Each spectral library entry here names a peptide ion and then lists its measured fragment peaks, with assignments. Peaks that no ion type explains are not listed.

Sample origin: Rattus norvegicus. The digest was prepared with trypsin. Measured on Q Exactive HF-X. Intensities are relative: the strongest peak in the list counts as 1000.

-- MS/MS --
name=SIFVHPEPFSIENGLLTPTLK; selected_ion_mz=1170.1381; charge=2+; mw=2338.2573
mz        RA        ion
-----------------------------
201.120   315       b2
235.120   112       HP internal
260.200   202       y2
346.150   156       HPE-H2O internal
348.190   842       b3
361.250   82        y3
364.160   71        HPE internal
440.290   140       y4-H2O
447.260   246       b4
458.300   1000      y4
541.340   63        y5-H2O
559.340   256       y5
566.310   118       b5-H2O
584.320   624       b5
672.430   119       y6
769.380   68        b14-NH3(2+)
777.880   185       b14(2+)
810.410   214       b7
842.540   94        y8
938.000   180       y17-H2O(2+)
947.010   125       y17(2+)
956.580   75        y9
1054.540  88        b9
1085.600  97        y10
1161.120  64        p-H2O(2+)
1254.650  70        b11
1383.690  79        b12
1529.860  291       y14
1554.760  101       b14
1658.900  73        y15
1667.850  130       b15
1737.940  70        y16-H2O
1738.930  99        y16-NH3
1755.960  709       y16
1780.930  113       b16
1863.990  98        b17-H2O
1864.960  95        b17-NH3
1881.990  91        b17
1882.980  118       b17 13C
1893.010  89        y17
Estimated confidence: firm, 99%

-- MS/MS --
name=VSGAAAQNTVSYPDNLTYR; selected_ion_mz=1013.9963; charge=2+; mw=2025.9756
mz        RA        ion
-----------------------------
216.100   206       NT internal
226.120   117       b3-H2O
243.110   41        QN internal
244.130   77        b3
271.140   132       AAQ internal
287.170   95        a4
297.160   60        b4-H2O
315.170   123       b4
327.130   70        PDN internal
338.180   81        y2
358.210   52        a5
368.190   53        b5-H2O
386.200   141       b5
439.230   217       y3
457.240   129       b6
552.310   62        y4
567.290   60        b7-H2O
568.280   49        b7-NH3
585.300   125       b7
666.360   595       y5
699.350   46        b8
764.370   46        y6-NH3
782.380   104       b9-H2O
800.390   59        b9
861.410   55        y7-NH3
878.440   1000      y7
1041.500  353       y8
1128.530  891       y9
1227.600  341       y10
1328.650  283       y11
1424.670  60        y12-H2O
1425.670  111       y12-NH3
1442.690  427       y12
1553.740  132       y13-NH3
1570.750  229       y13
1641.780  226       y14
1712.840  62        y15
Estimated confidence: firm, 99%